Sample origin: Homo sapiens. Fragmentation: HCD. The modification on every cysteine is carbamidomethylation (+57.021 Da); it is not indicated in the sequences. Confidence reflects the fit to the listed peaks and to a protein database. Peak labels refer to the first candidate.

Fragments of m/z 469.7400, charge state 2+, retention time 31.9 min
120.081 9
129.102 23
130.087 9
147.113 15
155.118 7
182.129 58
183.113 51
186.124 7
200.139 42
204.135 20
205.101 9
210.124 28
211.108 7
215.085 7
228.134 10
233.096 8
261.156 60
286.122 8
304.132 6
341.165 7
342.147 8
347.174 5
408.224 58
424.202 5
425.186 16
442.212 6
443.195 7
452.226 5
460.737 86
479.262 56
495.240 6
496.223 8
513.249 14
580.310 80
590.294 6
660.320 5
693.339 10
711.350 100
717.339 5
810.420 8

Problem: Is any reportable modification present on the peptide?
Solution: No modification to report.

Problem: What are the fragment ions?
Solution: y7 = 711.350 | prec-H2O++ = 460.737 | y6 = 580.310 | y3 = 261.156 | y4 = 408.224 | y5 = 479.262 | a2 = 200.139 | b2-H2O = 210.124 | y1-H2O = 129.102 | y2 = 204.135 | y1 = 147.113 | b5-H2O = 513.249 | b2 = 228.134 | y7-H2O = 693.339 | MT-CO internal = 205.101 | imm. F = 120.081 | y1-NH3 = 130.087 | MT internal = 233.096 | b3-NH3 = 342.147 | y8 = 810.420 | MTA-H2O internal = 286.122 | MT-H2O internal = 215.085 | y2-H2O = 186.124 | b4-NH3 = 443.195 | b2-NH3 = 211.108 | b3-H2O = 341.165 | b4-H2O = 442.212 | MTA internal = 304.132 | b7-H2O = 717.339 | y7-H2O++ = 347.174 | b6-H2O = 660.320

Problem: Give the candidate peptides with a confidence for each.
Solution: QVMTAFGGK (0.90)

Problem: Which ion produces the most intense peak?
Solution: m/z 711.350 is labelled y7, which refers to the last 7 residues (MTAFGGK), charge 1+.

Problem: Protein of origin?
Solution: 2-hydroxyacyl-CoA lyase 1 (HACL1, Q9UJ83), residues 520 to 528.

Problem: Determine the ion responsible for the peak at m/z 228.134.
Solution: You are looking at b2 at m/z 228.134, which corresponds to the first 2 residues (QV), charge 1+.

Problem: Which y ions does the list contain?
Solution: y1, y2, y3, y4, y5, y6, y7 and y8.